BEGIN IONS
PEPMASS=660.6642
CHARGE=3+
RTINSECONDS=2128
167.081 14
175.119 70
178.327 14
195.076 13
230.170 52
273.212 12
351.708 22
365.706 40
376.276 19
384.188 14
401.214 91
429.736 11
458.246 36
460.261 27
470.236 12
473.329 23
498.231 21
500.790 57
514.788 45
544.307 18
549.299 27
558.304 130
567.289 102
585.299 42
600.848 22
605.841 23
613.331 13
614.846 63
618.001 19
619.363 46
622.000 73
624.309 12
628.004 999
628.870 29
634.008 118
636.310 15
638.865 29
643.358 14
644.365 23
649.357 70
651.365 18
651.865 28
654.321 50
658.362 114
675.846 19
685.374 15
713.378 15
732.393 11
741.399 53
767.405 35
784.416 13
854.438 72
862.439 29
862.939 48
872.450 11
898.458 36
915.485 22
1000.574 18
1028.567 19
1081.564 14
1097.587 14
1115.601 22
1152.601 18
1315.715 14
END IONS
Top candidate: [TMT6plex]-TRNEAGGLSLSPS[Phospho]PER [leaning] or [TMT6plex]-TRNEAGGLSLS[Phospho]PSPER [doubtful]
Localization is not certain.
Source protein: Scavenger receptor class F member 2 (Scarf2, P59222) | Residues: 628-643 | Taxon: Mus musculus
Matched peaks under the best match: 175.119 is y1 | 230.170 is intact tag | 365.706 is b4++ | 384.188 is y3-NH3 | 401.214 is y3 | 429.736 is b6++ | 458.246 is b7++ | 470.236 is y4-H3PO4 | 514.788 is b8++ | 549.299 is b9-H2O++ | 558.304 is b9++ | 567.289 is y5-H3PO4 | 605.841 is b10-H2O++ | 614.846 is b10++ | 628.004 is p-H3PO4+++ | 649.357 is b11-H2O++ | 654.321 is y6-H3PO4 | 658.362 is b11++ | 713.378 is b4-NH3 | 741.399 is b13-H3PO4++ | 767.405 is y7-H3PO4 | 784.416 is b5-NH3 | 854.438 is y8-H3PO4 | 898.458 is b7-NH3 | 915.485 is b7 | 1000.574 is a8 | 1028.567 is b8 | 1081.564 is y11-H3PO4 | 1097.587 is b9-H2O | 1115.601 is b9 | 1152.601 is y12-H3PO4 | 1315.715 is b11

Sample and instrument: The sample was obtained from Mus musculus. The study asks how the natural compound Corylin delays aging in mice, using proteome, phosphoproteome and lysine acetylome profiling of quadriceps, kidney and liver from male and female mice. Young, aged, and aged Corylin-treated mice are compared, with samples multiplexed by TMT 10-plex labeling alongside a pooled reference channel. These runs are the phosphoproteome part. Sample details: strain: C57BL/6J; material: quadriceps muscle; extract: TiO2 phosphopeptide enrichment (acetyl-lysine flow-through); sex: male; mixed groups: young, aged, aged + Corylin, pooled reference. Protease for the digest: trypsin. Acquisition was done on Orbitrap Fusion Lumos.